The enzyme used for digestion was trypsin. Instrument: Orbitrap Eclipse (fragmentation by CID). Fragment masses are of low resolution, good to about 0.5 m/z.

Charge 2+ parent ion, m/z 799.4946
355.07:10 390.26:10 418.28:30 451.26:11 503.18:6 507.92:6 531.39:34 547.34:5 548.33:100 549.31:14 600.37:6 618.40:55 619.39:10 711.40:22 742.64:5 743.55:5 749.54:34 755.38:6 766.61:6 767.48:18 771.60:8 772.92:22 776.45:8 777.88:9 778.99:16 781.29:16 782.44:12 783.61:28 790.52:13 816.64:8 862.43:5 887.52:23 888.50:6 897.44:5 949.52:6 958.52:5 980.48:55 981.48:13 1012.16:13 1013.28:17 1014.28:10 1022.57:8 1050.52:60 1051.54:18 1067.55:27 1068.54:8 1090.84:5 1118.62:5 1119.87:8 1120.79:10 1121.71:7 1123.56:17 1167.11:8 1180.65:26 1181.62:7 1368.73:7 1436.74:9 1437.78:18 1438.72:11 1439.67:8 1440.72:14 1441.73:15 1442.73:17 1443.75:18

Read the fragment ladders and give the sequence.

Converting the precursor at m/z 799.4946 (2+) to neutral mass gives 1596.975 Da.

Stepping through the y ions from the C-terminus, beginning from water plus a proton (19.018):
y1 451.26: +432.24 = K(+304.21)
y2 548.33: +97.07 = P
y3 711.40: +163.07 = Y
y4 782.44: +71.04 = A
y6 980.48: +198.04 = a mass that would fit P + T, or V + V
y7 1067.55: +87.07 = S
y8 1180.65: +113.10 = L/I
Beyond the last y ion, up to the whole peptide (MH+): 417.33 = L/I with the terminal +304.21

b series, N-terminal residue first, counted from a proton (1.007):
b1 418.28: +417.27 = L/I with the terminal +304.21
b2 531.39: +113.11 = L/I
b3 618.40: +87.01 = S
b5 816.64: +198.24 = a mass that would fit P + T, or V + V
b6 887.52: +70.88 = A
b7 1050.52: +163.00 = Y
From: last b ion; to: whole peptide (MH+ - H2O); difference: 529.45 = a mass that would fit K(+304.21) + P

Sequence with mass gaps: [TMTpro]-LLS[198.24 Da]AYPK[TMTpro]. Leu and Ile weigh the same, so both are written L.

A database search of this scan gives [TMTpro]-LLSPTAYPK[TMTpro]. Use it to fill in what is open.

PT weighs 198.100, for the gap of 198.24.
The whole peptide comes to 1596.974 Da, against 1596.975 measured.

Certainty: high
Peak annotations:
| m/z | ion |
|---|---|
| 451.26 | y1 |
| 548.33 | y2 |
| 711.40 | y3 |
| 782.44 | y4 |
| 980.48 | y6 |
| 1067.55 | y7 |
| 1180.65 | y8 |
| 418.28 | b1 |
| 531.39 | b2 |
| 618.40 | b3 |
| 816.64 | b5 |
| 887.52 | b6 |
| 1050.52 | b7 |
| 600.37 | b3-H2O |
| 390.26 | a1 |
| 1022.57 | a7 |
| 790.52 | precursor-H2O++ |
| 549.31 | y2 M+1 |
| 619.39 | b3 M+1 |
| 888.50 | b6 M+1 |
| 981.48 | y6 M+1 |
| 1051.54 | b7 M+1 |
| 1068.54 | y7 M+1 |
| 1181.62 | y8 M+1 |